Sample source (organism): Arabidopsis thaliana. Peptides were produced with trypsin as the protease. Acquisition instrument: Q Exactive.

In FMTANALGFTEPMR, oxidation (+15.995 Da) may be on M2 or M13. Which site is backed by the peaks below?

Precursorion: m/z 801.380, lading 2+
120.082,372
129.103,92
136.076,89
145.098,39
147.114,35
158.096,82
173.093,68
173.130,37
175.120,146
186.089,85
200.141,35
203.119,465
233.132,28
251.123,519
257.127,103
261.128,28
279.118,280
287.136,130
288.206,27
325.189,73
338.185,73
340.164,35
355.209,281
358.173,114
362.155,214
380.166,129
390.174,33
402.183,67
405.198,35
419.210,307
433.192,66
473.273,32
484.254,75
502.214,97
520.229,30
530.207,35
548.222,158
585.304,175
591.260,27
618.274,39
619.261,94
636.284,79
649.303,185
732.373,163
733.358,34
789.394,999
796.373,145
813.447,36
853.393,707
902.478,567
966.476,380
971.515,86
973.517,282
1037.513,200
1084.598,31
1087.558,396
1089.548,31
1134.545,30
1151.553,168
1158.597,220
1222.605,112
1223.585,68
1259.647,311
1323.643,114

y3 at 419.210, y7 at 853.393 and y8 at 966.476 will fit M13 but will not fit M2. The site of modification is M13; the peptide is FMTANALGFTEPM(ox)R.

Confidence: confident, 99%
Peak annotations:
ion	m/z
y7-CH4SO	789.394
y7	853.393
y8-CH4SO	902.478
a2	251.123
y10-CH4SO	1087.558
y8	966.476
immonium F	120.082
y12-CH4SO	1259.647
y3	419.210
y9-CH4SO	973.517
y3-CH4SO	355.209
b2	279.118
y11-CH4SO	1158.597
b3-H2O	362.155
y9	1037.513
y5	649.303
y5-CH4SO	585.304
y10	1151.553
y6-CH4SO	732.373
b5-NH3	548.222
y1	175.120
y6	796.373
TAN internal	287.136
b3	380.166
TANA internal	358.173
y12	1323.643
y11	1222.605
ANA internal	257.127
b6-NH3	619.261
AN internal	186.089
y1-NH3	158.096
b6	636.284
y4-CH4SO	484.254
TA internal	173.093
y3-NH3	402.183
b4-H2O	433.192
b6-H2O	618.274
TA-CO internal	145.098